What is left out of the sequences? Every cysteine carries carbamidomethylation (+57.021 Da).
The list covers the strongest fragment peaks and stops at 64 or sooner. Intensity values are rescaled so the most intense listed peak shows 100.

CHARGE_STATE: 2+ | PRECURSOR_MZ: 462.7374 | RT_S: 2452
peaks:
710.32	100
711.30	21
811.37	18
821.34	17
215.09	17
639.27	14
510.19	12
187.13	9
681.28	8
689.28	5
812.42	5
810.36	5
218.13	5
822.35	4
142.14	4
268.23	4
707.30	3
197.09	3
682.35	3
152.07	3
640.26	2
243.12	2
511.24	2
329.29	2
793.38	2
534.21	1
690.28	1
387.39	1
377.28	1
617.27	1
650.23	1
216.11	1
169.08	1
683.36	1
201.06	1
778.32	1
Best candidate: LTAEYEAK, probability 0.99
Modified residues: none; Chemical formula: C41H65N9O15; Matched intensity: 79%; Precursor neutral mass: 923.460 Da; Order taken from the database: Y5-E6
Marked peaks:
187.13	a2
197.09	b2-H2O
215.09	b2
218.13	y2
268.23	b3-H2O
510.19	y4
511.24	y4 M+1
639.27	y5
640.26	y5 M+1
689.28	b6-H2O
690.28	b6-H2O M+1
707.30	b6
710.32	y6
711.30	y6 M+1
778.32	b7
793.38	y7-H2O
811.37	y7
812.42	y7 M+1

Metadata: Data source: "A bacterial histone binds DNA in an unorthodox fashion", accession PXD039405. Sample details: organism: Bdellovibrio bacteriovorus; material: cells; extract: sucrose gradient top fraction (soluble cytosolic proteins); method: LTQ Orbitrap Velos, CID, 120 min stepped gradient. Proteolysis: trypsin. Acquired with CID fragmentation. Expect fragment mass errors of up to 0.5 m/z.